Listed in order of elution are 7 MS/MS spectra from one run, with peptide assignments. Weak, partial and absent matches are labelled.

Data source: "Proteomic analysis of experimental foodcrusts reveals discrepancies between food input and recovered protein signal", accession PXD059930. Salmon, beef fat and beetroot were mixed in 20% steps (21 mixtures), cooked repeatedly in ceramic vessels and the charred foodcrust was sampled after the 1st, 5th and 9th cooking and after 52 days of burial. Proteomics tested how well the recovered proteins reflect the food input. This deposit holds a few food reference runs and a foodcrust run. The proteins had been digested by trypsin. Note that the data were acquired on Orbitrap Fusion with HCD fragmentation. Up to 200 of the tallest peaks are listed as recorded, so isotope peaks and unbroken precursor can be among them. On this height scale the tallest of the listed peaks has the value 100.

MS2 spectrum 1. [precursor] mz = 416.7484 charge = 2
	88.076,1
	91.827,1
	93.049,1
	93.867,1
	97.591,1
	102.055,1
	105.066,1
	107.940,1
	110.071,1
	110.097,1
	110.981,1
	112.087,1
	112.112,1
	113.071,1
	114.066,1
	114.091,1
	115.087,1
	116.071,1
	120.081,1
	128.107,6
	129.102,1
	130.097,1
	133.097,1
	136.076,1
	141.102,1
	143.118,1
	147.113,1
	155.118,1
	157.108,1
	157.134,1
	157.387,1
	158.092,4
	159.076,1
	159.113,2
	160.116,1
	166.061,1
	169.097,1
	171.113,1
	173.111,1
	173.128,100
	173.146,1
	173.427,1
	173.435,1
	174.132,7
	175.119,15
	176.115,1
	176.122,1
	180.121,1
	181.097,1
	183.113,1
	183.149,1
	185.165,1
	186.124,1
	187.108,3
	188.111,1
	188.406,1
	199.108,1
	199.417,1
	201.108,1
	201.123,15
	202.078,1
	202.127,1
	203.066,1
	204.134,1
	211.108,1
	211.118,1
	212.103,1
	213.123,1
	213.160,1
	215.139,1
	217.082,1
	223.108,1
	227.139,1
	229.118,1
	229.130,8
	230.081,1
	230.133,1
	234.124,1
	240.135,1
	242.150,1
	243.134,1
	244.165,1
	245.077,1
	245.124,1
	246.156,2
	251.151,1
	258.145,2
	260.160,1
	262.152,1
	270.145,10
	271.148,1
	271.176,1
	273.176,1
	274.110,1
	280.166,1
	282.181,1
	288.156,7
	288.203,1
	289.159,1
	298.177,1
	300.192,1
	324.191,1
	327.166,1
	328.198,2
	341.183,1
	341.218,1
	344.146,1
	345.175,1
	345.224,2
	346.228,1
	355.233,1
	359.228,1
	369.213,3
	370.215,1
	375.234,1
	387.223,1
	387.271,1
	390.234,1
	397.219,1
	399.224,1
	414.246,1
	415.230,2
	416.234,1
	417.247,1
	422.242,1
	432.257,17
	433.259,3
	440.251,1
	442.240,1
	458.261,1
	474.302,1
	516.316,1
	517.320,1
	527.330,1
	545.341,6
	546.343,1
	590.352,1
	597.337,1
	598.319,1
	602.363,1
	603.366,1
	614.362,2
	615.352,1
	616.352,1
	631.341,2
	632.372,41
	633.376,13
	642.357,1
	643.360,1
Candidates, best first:
#1 SISISVAR, 0.90
Modified residues: none
Molecular formula: C35H65N11O12
Bonds covered: 6 of 7
Residues whose order the peaks leave open: S1-I2
Labelled peaks:
| m/z | ion |
|---|---|
| 175.119 | y1 |
| 246.156 | y2 |
| 345.224 | y3 |
| 432.257 | y4 |
| 545.341 | y5 |
| 273.176 | y5^2 |
| 632.372 | y6 |
| 201.123 | b2 |
| 288.156 | b3 |
| 157.108 | y1-18 |
| 158.092 | y1-17 |
| 229.130 | y2-17 |
| 328.198 | y3-17 |
| 414.246 | y4-18 |
| 527.330 | y5-18 |
| 614.362 | y6-18 |
| 615.352 | y6-17 |
| 183.113 | b2-18 |
| 270.145 | b3-18 |
| 173.128 | a2 |
| 260.160 | a3 |
| 143.118 | int VA-28 |
| 159.113 | int SV-28 |
| 169.097 | int SV-18 |
| 171.113 | int VA |
| 187.108 | int SV |
| 240.135 | int SVA-18 |
| 258.145 | int SVA |
| 282.181 | int ISV-18 |
| 300.192 | int ISV |
| 387.223 | int SISV |
| 112.087 | imm(R-17) |
| 160.116 | int SV-28 iso1 |
| 176.122 | y1 iso1 |
| 188.111 | int SV iso1 |
| 202.127 | b2 iso1 |
| 230.133 | y2-17 iso1 |
| 271.148 | b3-18 iso1 |
| 289.159 | b3 iso1 |
| 346.228 | y3 iso1 |
| 433.259 | y4 iso1 |
| 546.343 | y5 iso1 |
| 616.352 | y6-17 iso1 |
| 633.376 | y6 iso1 |

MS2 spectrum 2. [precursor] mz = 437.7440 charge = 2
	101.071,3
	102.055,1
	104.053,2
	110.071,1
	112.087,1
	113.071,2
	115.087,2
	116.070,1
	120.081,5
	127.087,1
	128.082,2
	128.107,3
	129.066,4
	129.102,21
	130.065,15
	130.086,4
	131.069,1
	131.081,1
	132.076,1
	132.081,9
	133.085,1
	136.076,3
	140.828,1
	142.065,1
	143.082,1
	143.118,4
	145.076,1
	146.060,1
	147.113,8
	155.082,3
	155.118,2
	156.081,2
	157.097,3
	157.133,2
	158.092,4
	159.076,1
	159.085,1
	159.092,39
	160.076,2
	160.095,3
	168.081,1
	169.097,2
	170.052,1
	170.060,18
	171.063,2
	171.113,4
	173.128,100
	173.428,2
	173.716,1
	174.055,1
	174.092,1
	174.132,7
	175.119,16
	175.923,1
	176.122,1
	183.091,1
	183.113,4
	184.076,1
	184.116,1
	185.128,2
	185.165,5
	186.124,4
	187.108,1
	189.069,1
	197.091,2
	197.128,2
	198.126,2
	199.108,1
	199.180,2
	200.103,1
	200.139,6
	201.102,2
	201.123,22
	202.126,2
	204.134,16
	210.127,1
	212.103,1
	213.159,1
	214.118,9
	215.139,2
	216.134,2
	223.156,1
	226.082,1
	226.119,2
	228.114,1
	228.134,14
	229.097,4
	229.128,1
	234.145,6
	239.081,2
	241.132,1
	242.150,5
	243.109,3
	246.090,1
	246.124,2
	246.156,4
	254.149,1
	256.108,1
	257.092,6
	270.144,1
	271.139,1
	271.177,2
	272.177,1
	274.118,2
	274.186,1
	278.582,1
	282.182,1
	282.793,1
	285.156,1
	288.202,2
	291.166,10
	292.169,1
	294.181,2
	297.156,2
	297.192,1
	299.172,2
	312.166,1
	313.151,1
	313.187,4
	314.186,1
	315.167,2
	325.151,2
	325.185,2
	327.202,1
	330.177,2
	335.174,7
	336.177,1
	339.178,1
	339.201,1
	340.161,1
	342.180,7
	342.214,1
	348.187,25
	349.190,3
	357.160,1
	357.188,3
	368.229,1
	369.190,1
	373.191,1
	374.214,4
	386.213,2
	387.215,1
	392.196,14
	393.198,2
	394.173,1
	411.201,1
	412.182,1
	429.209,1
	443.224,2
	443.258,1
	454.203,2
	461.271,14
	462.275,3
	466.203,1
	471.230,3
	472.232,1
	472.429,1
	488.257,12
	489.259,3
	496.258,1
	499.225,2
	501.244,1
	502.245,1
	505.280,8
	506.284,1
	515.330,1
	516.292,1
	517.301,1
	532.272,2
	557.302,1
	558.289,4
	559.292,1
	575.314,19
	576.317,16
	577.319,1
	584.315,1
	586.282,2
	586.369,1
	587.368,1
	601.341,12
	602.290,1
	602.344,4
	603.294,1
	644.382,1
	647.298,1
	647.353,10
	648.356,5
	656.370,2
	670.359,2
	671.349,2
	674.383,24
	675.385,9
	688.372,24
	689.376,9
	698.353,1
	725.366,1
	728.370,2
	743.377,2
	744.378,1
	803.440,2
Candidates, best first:
#1 AGVAALGMGK, 0.99
Modified residues: none
Molecular formula: C37H67N11O11S
Bonds covered: 9 of 9
Source protein: Bifunctional aspartate aminotransferase and glutamate/aspartate-prephenate aminotransferase (BVRB_5g126250, A0A0J8E360)
Residues whose order the peaks leave open: none
Labelled peaks:
| m/z | ion |
|---|---|
| 147.113 | y1 |
| 204.134 | y2 |
| 335.174 | y3 |
| 392.196 | y4 |
| 505.280 | y5 |
| 647.353 | y7 |
| 803.440 | y9 |
| 129.066 | b2 |
| 228.134 | b3 |
| 299.172 | b4 |
| 671.349 | b8 |
| 728.370 | b9 |
| 129.102 | y1-18 |
| 130.086 | y1-17 |
| 186.124 | y2-18 |
| 187.108 | y2-17 |
| 488.257 | y5-17 |
| 101.071 | a2 |
| 200.139 | a3 |
| 271.177 | a4 |
| 104.053 | imm(M) |
| 272.177 | a4 iso1 |
| 336.177 | y3 iso1 |
| 393.198 | y4 iso1 |
| 489.259 | y5-17 iso1 |
| 506.284 | y5 iso1 |
| 648.356 | y7 iso1 |

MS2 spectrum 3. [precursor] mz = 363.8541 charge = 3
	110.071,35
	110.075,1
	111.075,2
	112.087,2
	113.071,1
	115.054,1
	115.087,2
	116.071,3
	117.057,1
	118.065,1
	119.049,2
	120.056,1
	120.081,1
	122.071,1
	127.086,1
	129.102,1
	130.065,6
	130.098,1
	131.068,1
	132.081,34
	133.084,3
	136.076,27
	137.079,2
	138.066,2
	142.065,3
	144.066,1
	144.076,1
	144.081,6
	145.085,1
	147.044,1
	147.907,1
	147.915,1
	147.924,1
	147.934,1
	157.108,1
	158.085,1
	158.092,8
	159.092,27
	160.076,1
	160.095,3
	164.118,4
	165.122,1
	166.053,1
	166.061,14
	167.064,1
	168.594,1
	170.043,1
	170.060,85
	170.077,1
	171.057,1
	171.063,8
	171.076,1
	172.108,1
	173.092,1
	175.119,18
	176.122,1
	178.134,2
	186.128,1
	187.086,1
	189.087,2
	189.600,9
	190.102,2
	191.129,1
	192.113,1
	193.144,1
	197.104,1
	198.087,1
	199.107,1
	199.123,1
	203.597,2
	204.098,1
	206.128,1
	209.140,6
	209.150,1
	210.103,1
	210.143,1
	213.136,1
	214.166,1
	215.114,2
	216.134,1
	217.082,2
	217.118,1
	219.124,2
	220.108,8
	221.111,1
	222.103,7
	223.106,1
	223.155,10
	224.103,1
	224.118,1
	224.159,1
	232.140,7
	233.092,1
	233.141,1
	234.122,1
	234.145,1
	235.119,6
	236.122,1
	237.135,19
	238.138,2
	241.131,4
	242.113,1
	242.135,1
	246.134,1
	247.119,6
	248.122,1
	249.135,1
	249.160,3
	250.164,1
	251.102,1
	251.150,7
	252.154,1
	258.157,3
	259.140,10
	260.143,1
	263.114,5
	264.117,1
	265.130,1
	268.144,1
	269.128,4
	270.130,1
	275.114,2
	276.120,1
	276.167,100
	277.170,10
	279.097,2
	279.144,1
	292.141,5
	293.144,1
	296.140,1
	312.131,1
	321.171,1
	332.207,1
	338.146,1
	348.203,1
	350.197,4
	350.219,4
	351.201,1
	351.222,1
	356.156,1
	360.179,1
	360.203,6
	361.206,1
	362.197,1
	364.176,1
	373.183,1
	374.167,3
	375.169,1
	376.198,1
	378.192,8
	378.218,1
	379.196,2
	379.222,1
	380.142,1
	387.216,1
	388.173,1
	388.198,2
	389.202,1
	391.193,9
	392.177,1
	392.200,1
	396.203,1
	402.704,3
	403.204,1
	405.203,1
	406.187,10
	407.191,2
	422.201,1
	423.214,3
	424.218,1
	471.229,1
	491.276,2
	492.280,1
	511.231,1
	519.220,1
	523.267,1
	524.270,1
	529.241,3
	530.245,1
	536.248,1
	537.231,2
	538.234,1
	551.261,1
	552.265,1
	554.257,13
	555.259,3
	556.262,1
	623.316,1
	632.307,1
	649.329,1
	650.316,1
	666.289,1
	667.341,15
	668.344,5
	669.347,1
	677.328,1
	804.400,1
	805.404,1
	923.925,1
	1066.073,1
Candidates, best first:
#1 WVHLYDTR, 0.99
Modified residues: none
Molecular formula: C51H72N14O13
Bonds covered: 6 of 7
Source protein: Carbonic anhydrase (BVRB_7g179200, A0A0J8B744)
Residues whose order the peaks leave open: W1-V2
Labelled peaks:
| m/z | ion |
|---|---|
| 175.119 | y1 |
| 276.167 | y2 |
| 391.193 | y3 |
| 554.257 | y4 |
| 667.341 | y5 |
| 804.400 | y6 |
| 402.704 | y6^2 |
| 423.214 | b3 |
| 157.108 | y1-18 |
| 158.092 | y1-17 |
| 259.140 | y2-17 |
| 373.183 | y3-18 |
| 374.167 | y3-17 |
| 536.248 | y4-18 |
| 537.231 | y4-17 |
| 649.329 | y5-18 |
| 650.316 | y5-17 |
| 268.144 | b2-18 |
| 405.203 | b3-18 |
| 258.157 | a2 |
| 189.087 | int DT-28 |
| 209.140 | int VH-28 |
| 217.082 | int DT |
| 223.155 | int HL-28 |
| 237.135 | int VH |
| 251.102 | int YD-28 |
| 251.150 | int HL |
| 279.097 | int YD |
| 350.219 | int VHL |
| 529.241 | int HLYD |
| 110.071 | imm(H) |
| 112.087 | imm(R-17) |
| 136.076 | imm(Y) |
| 159.092 | imm(W) |
| 111.075 | imm(H) iso1 |
| 137.079 | imm(Y) iso1 |
| 160.095 | imm(W) iso1 |
| 176.122 | y1 iso1 |
| 210.143 | int VH-28 iso1 |
| 224.159 | int HL-28 iso1 |
| 238.138 | int VH iso1 |
| 252.154 | int HL iso1 |
| 260.143 | y2-17 iso1 |
| 277.170 | y2 iso1 |
| 351.222 | int VHL iso1 |
| 375.169 | y3-17 iso1 |
| 392.200 | y3 iso1 |
| 403.204 | y6^2 iso1 |
| 424.218 | b3 iso1 |
| 530.245 | int HLYD iso1 |
| 538.234 | y4-17 iso1 |
| 555.259 | y4 iso1 |
| 556.262 | y4 iso2 |
| 668.344 | y5 iso1 |
| 669.347 | y5 iso2 |
| 805.404 | y6 iso1 |

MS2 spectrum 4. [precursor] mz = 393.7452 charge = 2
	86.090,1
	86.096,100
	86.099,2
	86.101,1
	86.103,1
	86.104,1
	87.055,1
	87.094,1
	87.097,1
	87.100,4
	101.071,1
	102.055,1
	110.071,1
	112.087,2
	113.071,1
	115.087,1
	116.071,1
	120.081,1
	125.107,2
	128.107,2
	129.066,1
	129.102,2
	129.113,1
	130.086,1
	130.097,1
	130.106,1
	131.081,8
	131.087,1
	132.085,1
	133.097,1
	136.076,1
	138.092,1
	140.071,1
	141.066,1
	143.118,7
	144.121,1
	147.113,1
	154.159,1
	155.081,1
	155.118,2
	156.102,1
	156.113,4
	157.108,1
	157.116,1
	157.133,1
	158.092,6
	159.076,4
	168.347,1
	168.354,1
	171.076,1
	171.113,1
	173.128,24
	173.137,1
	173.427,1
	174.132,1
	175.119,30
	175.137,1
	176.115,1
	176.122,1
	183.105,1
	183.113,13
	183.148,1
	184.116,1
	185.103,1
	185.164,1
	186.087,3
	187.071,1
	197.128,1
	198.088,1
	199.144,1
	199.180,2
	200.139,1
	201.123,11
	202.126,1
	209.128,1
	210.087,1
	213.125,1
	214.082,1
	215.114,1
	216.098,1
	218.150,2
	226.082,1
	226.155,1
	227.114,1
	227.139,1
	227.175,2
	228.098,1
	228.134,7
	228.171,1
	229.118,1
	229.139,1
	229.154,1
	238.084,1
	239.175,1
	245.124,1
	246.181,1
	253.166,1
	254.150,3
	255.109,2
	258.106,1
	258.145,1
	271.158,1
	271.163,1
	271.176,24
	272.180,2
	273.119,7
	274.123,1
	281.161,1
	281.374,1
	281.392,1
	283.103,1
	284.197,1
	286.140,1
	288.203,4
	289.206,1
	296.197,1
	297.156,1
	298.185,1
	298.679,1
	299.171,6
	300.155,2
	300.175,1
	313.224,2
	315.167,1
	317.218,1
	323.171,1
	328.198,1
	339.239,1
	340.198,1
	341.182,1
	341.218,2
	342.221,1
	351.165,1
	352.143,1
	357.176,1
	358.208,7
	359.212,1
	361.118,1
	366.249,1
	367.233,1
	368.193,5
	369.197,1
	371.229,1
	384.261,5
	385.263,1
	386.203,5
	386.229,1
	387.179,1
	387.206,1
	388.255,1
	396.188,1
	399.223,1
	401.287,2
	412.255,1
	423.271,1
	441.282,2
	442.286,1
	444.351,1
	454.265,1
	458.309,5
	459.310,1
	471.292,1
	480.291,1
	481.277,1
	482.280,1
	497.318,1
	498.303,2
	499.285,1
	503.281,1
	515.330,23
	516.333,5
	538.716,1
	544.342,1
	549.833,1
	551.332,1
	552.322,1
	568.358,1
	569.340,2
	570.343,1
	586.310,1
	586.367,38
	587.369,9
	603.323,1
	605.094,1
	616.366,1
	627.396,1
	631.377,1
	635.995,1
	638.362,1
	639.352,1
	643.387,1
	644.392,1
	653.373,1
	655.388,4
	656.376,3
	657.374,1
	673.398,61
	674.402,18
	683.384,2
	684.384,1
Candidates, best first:
#1 ISAGGLLR, 0.98
Modified residues: none
Molecular formula: C34H63N11O10
Bonds covered: 7 of 7
Residues whose order the peaks leave open: none
Labelled peaks:
| m/z | ion |
|---|---|
| 175.119 | y1 |
| 288.203 | y2 |
| 401.287 | y3 |
| 458.309 | y4 |
| 515.330 | y5 |
| 586.367 | y6 |
| 673.398 | y7 |
| 201.123 | b2 |
| 386.203 | b5 |
| 499.285 | b6 |
| 157.108 | y1-18 |
| 158.092 | y1-17 |
| 271.176 | y2-17 |
| 384.261 | y3-17 |
| 441.282 | y4-17 |
| 498.303 | y5-17 |
| 569.340 | y6-17 |
| 655.388 | y7-18 |
| 656.376 | y7-17 |
| 328.198 | y7-18^2 |
| 183.113 | b2-18 |
| 254.150 | b3-18 |
| 368.193 | b5-18 |
| 481.277 | b6-18 |
| 173.128 | a2 |
| 358.208 | a5 |
| 471.292 | a6 |
| 101.071 | int AG-28 |
| 129.066 | int AG |
| 131.081 | int SA-28 |
| 141.066 | int SA-18 |
| 143.118 | int GL-28 |
| 159.076 | int SA |
| 171.113 | int GL |
| 186.087 | int AGG |
| 198.088 | int SAG-18 |
| 199.180 | int LL-28 |
| 216.098 | int SAG |
| 227.175 | int LL |
| 228.134 | int GGL |
| 273.119 | int SAGG |
| 284.197 | int GLL |
| 299.171 | int AGGL |
| 341.218 | int GGLL |
| 86.096 | imm(L/I) |
| 112.087 | imm(R-17) |
| 129.113 | imm(R) |
| 132.085 | int SA-28 iso1 |
| 144.121 | int GL-28 iso1 |
| 174.132 | a2 iso1 |
| 175.137 | a2 iso2 |
| 176.122 | y1 iso1 |
| 184.116 | b2-18 iso1 |
| 202.126 | b2 iso1 |
| 229.139 | int GGL iso1 |
| 272.180 | y2-17 iso1 |
| 274.123 | int SAGG iso1 |
| 289.206 | y2 iso1 |
| 300.175 | int AGGL iso1 |
| 342.221 | int GGLL iso1 |
| 359.212 | a5 iso1 |
| 369.197 | b5-18 iso1 |
| 385.263 | y3-17 iso1 |
| 387.206 | b5 iso1 |
| 442.286 | y4-17 iso1 |
| 459.310 | y4 iso1 |
| 482.280 | b6-18 iso1 |
| 516.333 | y5 iso1 |
| 570.343 | y6-17 iso1 |
| 587.369 | y6 iso1 |
| 657.374 | y7-17 iso1 |
| 674.402 | y7 iso1 |

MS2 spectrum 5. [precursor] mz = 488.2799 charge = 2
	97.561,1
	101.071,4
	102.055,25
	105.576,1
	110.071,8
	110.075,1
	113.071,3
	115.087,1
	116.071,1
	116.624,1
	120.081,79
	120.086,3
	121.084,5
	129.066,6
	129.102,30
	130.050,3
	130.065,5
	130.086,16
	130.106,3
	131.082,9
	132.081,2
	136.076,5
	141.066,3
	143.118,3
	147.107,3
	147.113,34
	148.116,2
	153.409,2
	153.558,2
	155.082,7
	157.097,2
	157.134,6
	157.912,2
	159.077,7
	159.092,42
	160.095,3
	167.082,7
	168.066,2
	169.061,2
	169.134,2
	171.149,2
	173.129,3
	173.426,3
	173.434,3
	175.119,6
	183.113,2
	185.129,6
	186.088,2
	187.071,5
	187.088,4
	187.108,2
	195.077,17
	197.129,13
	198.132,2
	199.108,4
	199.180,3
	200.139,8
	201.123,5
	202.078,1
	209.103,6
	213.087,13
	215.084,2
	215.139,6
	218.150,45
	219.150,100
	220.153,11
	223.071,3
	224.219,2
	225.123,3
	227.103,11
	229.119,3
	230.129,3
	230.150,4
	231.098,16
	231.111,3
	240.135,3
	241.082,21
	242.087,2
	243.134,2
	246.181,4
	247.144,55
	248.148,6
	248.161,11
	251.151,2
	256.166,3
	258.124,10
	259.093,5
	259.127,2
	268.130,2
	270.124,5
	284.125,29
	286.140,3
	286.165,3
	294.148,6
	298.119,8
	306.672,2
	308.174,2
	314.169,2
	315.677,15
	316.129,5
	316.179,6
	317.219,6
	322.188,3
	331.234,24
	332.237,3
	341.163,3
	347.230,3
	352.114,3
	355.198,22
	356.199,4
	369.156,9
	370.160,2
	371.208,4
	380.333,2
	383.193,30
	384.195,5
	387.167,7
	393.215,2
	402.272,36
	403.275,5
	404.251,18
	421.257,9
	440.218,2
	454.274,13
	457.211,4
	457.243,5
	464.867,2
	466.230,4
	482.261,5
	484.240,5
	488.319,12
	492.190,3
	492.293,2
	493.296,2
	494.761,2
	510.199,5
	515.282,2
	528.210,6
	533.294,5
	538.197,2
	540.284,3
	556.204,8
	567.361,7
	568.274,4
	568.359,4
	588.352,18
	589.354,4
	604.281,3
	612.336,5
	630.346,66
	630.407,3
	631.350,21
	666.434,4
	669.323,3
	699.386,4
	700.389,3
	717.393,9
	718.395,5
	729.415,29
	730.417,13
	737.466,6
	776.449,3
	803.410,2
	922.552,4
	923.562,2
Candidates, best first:
#1 FVVPEGVTK, 0.98
Modified residues: none
Molecular formula: C46H74N10O13
Bonds covered: 7 of 8
Source protein: DNA-directed RNA polymerase RBP11-like dimerisation domain-containing protein (BVRB_3g065690, A0A0J8FG93)
Residues whose order the peaks leave open: F1-V2
Labelled peaks:
| m/z | ion |
|---|---|
| 147.113 | y1 |
| 248.161 | y2 |
| 347.230 | y3 |
| 404.251 | y4 |
| 533.294 | y5 |
| 630.346 | y6 |
| 315.677 | y6^2 |
| 729.415 | y7 |
| 247.144 | b2 |
| 129.102 | y1-18 |
| 130.086 | y1-17 |
| 230.150 | y2-18 |
| 515.282 | y5-18 |
| 612.336 | y6-18 |
| 306.672 | y6-18^2 |
| 219.150 | a2 |
| 268.130 | int EGV-18 |
| 284.125 | int PEG |
| 286.140 | int EGV |
| 383.193 | int VPEG |
| 484.240 | int PEGVT |
| 102.055 | imm(E) |
| 120.081 | imm(F) |
| 121.084 | imm(F) iso1 |
| 148.116 | y1 iso1 |
| 220.153 | a2 iso1 |
| 248.148 | b2 iso1 |
| 316.179 | y6^2 iso1 |
| 384.195 | int VPEG iso1 |
| 631.350 | y6 iso1 |
| 730.417 | y7 iso1 |

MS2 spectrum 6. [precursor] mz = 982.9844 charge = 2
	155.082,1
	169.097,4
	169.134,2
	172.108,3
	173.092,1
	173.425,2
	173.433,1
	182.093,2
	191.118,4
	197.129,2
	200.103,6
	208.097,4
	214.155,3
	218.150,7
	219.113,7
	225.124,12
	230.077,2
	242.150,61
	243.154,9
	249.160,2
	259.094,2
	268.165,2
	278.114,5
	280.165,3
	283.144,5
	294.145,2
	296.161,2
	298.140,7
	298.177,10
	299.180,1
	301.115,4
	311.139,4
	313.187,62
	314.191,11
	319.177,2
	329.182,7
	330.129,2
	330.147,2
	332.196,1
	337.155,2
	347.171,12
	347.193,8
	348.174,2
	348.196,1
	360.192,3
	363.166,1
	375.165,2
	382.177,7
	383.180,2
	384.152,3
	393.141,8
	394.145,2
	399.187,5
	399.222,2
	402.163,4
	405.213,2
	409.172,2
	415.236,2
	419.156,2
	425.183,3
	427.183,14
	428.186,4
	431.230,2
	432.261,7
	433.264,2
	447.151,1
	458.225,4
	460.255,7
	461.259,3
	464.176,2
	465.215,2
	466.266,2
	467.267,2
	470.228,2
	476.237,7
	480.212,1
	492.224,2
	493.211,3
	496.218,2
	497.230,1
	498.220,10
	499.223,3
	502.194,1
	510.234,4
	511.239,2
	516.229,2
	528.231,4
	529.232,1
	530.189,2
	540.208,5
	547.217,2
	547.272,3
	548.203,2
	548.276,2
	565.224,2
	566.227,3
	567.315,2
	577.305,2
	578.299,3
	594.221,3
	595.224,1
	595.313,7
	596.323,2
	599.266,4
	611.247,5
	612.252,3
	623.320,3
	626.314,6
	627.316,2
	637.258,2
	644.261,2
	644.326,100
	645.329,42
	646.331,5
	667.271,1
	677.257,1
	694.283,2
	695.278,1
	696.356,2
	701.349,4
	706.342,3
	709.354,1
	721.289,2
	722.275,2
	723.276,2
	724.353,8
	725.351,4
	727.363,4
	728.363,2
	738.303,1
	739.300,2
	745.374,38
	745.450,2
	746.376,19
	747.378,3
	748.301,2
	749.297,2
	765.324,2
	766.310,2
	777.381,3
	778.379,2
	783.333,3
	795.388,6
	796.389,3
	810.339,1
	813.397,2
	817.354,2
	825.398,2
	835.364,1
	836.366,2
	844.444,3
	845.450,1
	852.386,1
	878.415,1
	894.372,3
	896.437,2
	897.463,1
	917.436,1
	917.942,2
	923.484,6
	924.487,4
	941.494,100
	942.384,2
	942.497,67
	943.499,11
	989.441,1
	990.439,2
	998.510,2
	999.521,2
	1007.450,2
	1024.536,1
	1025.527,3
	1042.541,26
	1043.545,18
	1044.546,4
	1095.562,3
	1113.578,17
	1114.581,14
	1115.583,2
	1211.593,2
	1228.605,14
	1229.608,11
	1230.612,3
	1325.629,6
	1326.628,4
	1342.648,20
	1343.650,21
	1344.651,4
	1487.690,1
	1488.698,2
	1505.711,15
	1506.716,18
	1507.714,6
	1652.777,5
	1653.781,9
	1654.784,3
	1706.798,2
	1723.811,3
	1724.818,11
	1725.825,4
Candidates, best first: no reliable match

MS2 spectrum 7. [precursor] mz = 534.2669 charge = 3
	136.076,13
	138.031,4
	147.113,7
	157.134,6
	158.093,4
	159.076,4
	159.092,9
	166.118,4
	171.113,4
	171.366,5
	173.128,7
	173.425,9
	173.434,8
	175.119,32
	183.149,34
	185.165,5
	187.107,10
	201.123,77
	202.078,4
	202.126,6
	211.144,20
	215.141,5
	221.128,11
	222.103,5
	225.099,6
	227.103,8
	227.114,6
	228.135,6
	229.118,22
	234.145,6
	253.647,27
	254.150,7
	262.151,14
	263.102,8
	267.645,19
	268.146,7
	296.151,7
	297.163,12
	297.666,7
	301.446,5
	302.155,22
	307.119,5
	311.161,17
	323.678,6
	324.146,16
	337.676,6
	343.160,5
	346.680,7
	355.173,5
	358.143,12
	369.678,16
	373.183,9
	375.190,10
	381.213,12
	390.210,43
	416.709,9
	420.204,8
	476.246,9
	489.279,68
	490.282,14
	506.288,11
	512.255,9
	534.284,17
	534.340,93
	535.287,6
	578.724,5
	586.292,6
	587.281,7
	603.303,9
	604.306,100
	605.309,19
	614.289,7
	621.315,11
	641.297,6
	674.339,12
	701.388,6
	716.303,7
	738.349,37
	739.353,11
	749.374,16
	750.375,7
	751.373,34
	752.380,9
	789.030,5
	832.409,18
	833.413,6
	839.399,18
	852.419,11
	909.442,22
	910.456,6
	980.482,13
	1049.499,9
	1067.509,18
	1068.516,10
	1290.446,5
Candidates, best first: unassigned